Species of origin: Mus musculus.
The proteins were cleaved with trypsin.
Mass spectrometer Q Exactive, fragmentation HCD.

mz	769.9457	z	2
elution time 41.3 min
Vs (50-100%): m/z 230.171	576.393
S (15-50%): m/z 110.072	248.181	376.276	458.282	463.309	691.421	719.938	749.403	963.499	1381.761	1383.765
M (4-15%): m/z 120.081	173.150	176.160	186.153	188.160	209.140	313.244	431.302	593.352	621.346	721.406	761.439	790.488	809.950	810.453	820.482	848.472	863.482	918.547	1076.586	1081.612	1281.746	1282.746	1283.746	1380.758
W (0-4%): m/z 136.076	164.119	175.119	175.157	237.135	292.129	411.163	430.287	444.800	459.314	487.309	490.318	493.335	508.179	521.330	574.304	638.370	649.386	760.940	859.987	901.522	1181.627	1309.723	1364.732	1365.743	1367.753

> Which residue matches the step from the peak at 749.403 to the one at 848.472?
The gap equals 99.069 and corresponds to valine (V), which has a residue mass of 99.068.

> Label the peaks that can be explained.
376.276 is y1 +K(tmt) | 463.309 is y2 +S | 576.393 is y3 +L | 691.421 is y4 +D | 790.488 is y5 +V | 918.547 is y6 +Q | 1081.612 is y7 +Y | 458.282 is b1 +(tmt)-K(succ) | 621.346 is b2 +Y | 749.403 is b3 +Q | 848.472 is b4 +V | 963.499 is b5 +D | 1076.586 is b6 +L | 901.522 is y6-NH3 | 430.287 is a1 | 593.352 is a2 | 721.406 is a3 | 820.482 is a4 | 760.940 is precursor-H2O^2 | 761.439 is precursor-NH3^2 | 292.129 is int YQ | 136.076 is imm. Y | 230.171 is intact tag

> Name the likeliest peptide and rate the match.
(tmt)-K(succ)YQVDLSK(tmt) (0.90)

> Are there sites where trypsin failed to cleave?
Zero.